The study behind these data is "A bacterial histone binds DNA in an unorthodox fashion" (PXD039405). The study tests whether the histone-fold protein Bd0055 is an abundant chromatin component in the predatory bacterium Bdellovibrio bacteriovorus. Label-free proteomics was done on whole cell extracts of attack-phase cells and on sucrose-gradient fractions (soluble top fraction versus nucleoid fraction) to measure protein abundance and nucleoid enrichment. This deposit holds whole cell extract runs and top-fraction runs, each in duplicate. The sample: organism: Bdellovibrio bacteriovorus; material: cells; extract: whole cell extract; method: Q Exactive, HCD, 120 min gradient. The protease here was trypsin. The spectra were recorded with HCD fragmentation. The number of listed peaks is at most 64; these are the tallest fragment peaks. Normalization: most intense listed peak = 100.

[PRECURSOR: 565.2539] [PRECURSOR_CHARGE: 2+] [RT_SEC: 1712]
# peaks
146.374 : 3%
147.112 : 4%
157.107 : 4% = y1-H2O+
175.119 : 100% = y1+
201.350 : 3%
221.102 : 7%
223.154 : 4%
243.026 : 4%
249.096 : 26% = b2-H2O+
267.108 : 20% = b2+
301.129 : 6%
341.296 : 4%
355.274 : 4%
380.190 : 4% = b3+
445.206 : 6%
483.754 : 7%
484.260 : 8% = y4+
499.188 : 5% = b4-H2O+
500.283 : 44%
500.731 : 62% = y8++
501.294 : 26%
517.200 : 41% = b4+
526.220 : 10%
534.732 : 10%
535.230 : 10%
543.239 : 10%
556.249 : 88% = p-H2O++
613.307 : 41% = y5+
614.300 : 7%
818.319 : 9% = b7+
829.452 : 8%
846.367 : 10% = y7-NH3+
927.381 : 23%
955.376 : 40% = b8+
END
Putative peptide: EHLDETAHR with a sodium ion in place of a proton (+21.982 Da); the site is not settled 90%
Protein: Glutamine--tRNA ligase (glnS, Q6MN89); Organism: Bdellovibrio bacteriovorus; Measured neutral mass: 1128.493 Da